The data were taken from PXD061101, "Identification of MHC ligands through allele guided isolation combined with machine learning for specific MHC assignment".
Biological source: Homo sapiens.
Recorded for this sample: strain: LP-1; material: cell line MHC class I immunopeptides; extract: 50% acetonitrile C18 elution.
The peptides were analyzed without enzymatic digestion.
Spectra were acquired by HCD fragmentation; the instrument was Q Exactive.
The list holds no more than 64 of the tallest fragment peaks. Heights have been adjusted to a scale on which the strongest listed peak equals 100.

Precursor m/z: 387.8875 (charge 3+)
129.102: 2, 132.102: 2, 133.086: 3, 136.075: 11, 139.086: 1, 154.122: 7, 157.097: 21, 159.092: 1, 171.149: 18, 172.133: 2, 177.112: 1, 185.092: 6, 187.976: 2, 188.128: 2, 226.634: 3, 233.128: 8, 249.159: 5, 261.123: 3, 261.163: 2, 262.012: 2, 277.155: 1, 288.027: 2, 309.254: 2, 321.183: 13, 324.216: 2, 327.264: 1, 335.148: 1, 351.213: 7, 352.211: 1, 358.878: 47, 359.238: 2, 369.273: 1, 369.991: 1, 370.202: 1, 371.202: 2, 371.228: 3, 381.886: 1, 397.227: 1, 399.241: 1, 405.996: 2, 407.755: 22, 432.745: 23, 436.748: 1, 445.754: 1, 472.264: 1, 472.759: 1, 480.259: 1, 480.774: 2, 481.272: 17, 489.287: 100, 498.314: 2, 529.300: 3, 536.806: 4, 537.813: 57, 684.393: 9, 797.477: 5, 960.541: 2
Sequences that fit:
#1 SPYLWRRAL (prob. 99%)
Modifications: none
Precursor error: -4.1 ppm
Matched intensity: 72%
Bonds covered: 7 of 8
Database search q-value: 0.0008
Neutral mass: 1160.641 Da
Stretches of unproven order: W5-R6
Peak identities:
129.102: 2 ?, 132.102: 2 y1, 133.086: 3 ?, 136.075: 11 imm(Y), 139.086: 1 ?, 154.122: 7 ?, 157.097: 21 a2, 159.092: 1 imm(W), 171.149: 18 ?, 172.133: 2 ?, 177.112: 1 ?, 185.092: 6 b2, 187.976: 2 ?, 188.128: 2 ?, 226.634: 3 ?, 233.128: 8 int(PY-CO), 249.159: 5 int(YL-CO), 261.123: 3 int(PY), 261.163: 2 ?, 262.012: 2 ?, 277.155: 1 int(YL), 288.027: 2 ?, 309.254: 2 ?, 321.183: 13 ?, 324.216: 2 ?, 327.264: 1 ?, 335.148: 1 ?, 351.213: 7 y5++, 352.211: 1 ?, 358.878: 47 y8+++, 359.238: 2 y3, 369.273: 1 ?, 369.991: 1 ?, 370.202: 1 ?, 371.202: 2 ?, 371.228: 3 ?, 381.886: 1 prec-H2O+++, 397.227: 1 ?, 399.241: 1 y6-NH3++, 405.996: 2 ?, 407.755: 22 y6++, 432.745: 23 ?, 436.748: 1 ?, 445.754: 1 ?, 472.264: 1 ?, 472.759: 1 ?, 480.259: 1 b7++, 480.774: 2 y7-NH3++, 481.272: 17 ?, 489.287: 100 y7++, 498.314: 2 y4-NH3, 529.300: 3 y8-NH3++, 536.806: 4 ?, 537.813: 57 y8++, 684.393: 9 y5-NH3, 797.477: 5 y6-NH3, 960.541: 2 y7-NH3